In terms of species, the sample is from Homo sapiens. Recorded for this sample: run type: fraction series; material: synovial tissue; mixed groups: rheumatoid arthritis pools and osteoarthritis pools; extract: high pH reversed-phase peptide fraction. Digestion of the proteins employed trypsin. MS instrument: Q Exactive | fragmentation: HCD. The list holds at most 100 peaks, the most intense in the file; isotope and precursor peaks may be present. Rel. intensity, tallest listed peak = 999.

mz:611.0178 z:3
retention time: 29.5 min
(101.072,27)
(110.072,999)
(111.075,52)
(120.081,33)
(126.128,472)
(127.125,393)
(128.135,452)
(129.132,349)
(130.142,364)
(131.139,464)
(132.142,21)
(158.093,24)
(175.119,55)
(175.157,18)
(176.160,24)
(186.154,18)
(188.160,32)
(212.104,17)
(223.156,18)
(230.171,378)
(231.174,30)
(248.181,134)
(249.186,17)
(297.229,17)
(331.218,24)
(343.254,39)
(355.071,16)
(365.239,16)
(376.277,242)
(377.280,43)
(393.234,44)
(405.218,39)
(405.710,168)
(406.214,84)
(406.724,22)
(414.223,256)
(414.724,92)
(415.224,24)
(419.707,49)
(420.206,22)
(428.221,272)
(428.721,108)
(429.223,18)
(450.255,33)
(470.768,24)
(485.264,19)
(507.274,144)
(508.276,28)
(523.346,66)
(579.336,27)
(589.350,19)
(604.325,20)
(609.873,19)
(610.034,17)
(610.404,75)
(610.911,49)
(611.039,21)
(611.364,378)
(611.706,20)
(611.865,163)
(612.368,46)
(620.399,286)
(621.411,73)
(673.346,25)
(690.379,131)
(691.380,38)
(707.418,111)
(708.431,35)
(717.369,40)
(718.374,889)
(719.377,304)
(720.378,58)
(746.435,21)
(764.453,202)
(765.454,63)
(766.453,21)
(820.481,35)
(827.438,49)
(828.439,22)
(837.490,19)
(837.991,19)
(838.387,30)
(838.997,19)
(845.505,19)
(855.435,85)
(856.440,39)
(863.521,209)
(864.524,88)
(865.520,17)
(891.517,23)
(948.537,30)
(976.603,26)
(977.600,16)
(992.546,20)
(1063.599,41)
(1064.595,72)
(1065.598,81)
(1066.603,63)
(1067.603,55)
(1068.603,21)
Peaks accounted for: {"110.072": "Imm-H", "718.374": "b5", "126.128": "tag reporter", "131.139": "tag reporter", "128.135": "tag reporter", "127.125": "tag reporter", "230.171": "cleaved tag", "130.142": "tag reporter", "129.132": "tag reporter", "719.377": "b5 isotope", "620.399": "y3", "428.221": "b6++", "376.277": "y1", "863.521": "y6", "764.453": "y5", "507.274": "b3", "690.379": "a5", "428.721": "b6++ isotope", "864.524": "y6 isotope", "855.435": "b6", "523.346": "y2", "765.454": "y5 isotope", "720.378": "b5 2nd isotope", "111.075": "Imm-H isotope", "827.438": "a6", "419.707": "b6-NH3++", "393.234": "b1", "377.280": "y1 isotope", "856.440": "b6 isotope", "691.380": "a5 isotope", "120.081": "Imm-F", "450.255": "b2", "231.174": "cleaved tag isotope", "508.276": "b3 isotope", "976.603": "y7", "828.439": "a6 isotope", "420.206": "b6-NH3++ isotope", "746.435": "y5-H2O", "132.142": "tag reporter isotope", "766.453": "y5 2nd isotope", "604.325": "b4", "845.505": "y6-H2O", "429.223": "b6++ 2nd isotope", "865.520": "y6 2nd isotope", "212.104": "internal PN", "977.600": "y7 isotope", "365.239": "a1"}
First choice: [+229.1629]-YGGPNHIVGSPFK[+229.1629] [99%]
Mods: a TMT 6/10/11-plex tag on the N-terminus and a TMT 6/10/11-plex tag on K13 | Chemical formula: C80[13C]8H133N19[15N]2O21 | Explained intensity: 73% | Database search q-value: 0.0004 | Precursor neutral mass: 1830.032 Da